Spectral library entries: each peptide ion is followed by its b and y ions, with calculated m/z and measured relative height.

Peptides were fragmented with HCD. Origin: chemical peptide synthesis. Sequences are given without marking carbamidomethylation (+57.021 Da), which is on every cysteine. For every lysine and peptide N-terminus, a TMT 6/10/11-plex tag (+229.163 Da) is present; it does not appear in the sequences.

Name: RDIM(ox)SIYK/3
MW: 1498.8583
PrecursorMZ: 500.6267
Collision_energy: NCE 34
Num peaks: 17
193.639 1 b1++
251.153 25 b2++
270.173 5 y2++
307.695 3 b3++
326.715 1 y3++
376.276 23 y1
381.212 6 b4++
424.729 8 b5++
481.271 5 b6++
500.291 41 y6++
501.298 100 b2
539.339 59 y2
562.802 2 b7++
614.382 1 b3
652.423 9 y3
739.455 10 y4
999.575 1 y6

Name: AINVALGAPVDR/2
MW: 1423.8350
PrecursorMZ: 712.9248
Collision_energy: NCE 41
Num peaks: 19
175.119 100 y1
290.146 6 y2
301.207 75 b1
414.291 29 b2
486.267 18 y4
528.334 61 b3
557.304 7 y5
614.326 15 y6
627.403 47 b4
698.440 55 b5
727.410 14 y7
798.447 22 y8
811.524 19 b6
868.545 33 b7
897.515 11 y9
939.582 18 b8
1011.558 28 y10
1124.642 19 y11
1250.731 8 b11

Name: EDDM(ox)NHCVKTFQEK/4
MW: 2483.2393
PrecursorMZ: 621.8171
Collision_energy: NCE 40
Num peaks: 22
359.213 11 b1
376.276 39 y1
474.240 32 b2
494.206 7 b6++
505.318 35 y2
535.258 3 b9+++
545.641 7 y9+++
574.221 3 b7++
589.267 100 b3
619.879 48 y6++
633.377 39 y3
669.413 54 y7++
736.302 12 b4
749.429 75 y8++
780.445 32 y4
817.958 10 y9++
850.345 18 b5
874.980 2 y10++
881.493 35 y5
987.404 3 b6
1054.993 2 b13++
1238.751 2 y6

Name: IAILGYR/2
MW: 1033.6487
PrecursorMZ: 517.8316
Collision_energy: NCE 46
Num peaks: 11
175.119 60 y1
338.182 6 y2
343.254 45 b1
395.204 9 y3
414.291 100 b2
508.288 10 y4
527.375 65 b3
621.372 7 y5
640.460 15 b4
692.409 20 y6
697.481 16 b5